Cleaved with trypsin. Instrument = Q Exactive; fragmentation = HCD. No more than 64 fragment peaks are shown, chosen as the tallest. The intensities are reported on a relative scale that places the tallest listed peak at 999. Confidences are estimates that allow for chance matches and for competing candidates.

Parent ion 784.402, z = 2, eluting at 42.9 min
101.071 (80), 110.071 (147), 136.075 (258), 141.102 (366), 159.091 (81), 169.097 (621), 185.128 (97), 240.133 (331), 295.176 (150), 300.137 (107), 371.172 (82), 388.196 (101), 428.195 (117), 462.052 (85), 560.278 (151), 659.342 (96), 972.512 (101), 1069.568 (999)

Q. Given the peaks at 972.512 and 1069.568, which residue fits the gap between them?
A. Delta = 97.056; match: proline (P) (residue mass 97.053).

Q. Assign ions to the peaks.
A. 101.071: immonium Q; 141.102: a2; 169.097: b2; 185.128: y1; 240.133: b3; 295.176: y2-18; 300.137: internal-PAM; 371.172: b4; 428.195: internal-PAMQ; 659.342: y5; 972.512: y8; 1069.568: y9

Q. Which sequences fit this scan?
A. APAMQPAEIQFAQR[+10.0083]
Confidence: 0.99